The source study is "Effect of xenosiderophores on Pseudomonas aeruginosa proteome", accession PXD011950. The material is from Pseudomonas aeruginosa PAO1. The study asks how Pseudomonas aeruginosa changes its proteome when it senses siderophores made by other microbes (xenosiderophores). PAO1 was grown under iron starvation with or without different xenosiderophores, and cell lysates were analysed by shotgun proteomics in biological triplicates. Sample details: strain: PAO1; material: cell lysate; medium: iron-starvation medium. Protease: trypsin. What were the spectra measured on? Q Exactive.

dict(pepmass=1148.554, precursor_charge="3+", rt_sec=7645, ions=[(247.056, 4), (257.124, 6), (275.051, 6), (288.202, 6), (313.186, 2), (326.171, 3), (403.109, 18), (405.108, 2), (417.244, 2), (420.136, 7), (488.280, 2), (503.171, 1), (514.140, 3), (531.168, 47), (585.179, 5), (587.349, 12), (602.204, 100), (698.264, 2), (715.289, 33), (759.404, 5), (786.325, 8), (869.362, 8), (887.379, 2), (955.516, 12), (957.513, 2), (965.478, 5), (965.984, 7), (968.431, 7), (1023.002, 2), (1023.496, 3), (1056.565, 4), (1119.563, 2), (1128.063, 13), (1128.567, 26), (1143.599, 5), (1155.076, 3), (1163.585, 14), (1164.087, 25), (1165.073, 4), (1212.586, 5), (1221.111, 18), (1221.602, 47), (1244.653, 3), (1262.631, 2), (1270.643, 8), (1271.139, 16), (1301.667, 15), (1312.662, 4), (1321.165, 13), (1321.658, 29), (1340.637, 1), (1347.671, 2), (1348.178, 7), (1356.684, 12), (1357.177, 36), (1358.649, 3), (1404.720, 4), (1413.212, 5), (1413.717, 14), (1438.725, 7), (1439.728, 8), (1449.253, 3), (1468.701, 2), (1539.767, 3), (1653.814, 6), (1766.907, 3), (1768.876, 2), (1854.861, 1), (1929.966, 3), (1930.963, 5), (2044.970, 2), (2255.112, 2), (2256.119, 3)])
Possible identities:
1. C[Carbamidomethyl]MQQALATVDAPIDYLNTHGTSTPVGDVAEIR | 99%
Mods: carbamidomethylation on C1
Explained intensity: 85%
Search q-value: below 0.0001
Protein: 3-oxoacyl-[acyl-carrier-protein] synthase 1 (fabB, Q02K94)
Residues: 278-309
Organism: Pseudomonas aeruginosa
Order not fixed by the main ion series: C1-Q3, Q4-A5, P12-I13, P24-V25, G26-D27, I31-R32
Annotated peaks:
y2	288.202
y3	417.244
y4	488.280
y5	587.349
y7	759.404
y9	955.516
y10	1056.565
y11	1143.599
y12	1244.653
y13	1301.667
y14	1438.725
y15	1539.767
y16	1653.814
y17	1766.907
y18	1929.966
y18++	965.478
y19	2044.970
y19++	1023.002
y21	2255.112
y21++	1128.063
y22++	1163.585
y23++	1221.111
y24++	1270.643
y25++	1321.165
y26++	1356.684
y27++	1413.212
b3	420.136
y21-NH3++	1119.563
y22-NH3++	1155.076
y23-NH3++	1212.586
y25-NH3++	1312.662
y26-H2O++	1347.671
y26-NH3++	1348.178
y27-NH3++	1404.720
y28-H2O++	1439.728
b3-NH3	403.109
b4-NH3	531.168
b5-NH3	602.204
b6-NH3	715.289
b7-NH3	786.325
b8-NH3	887.379
internal QQ	257.124
internal QAL	313.186
internal PID	326.171
y18++ iso1	965.984
y19++ iso1	1023.496
y21++ iso1	1128.567
y22++ iso1	1164.087
y24++ iso1	1271.139
y25++ iso1	1321.658
y26++ iso1	1357.177
y27++ iso1	1413.717
y18 iso1	1930.963
y21 iso1	2256.119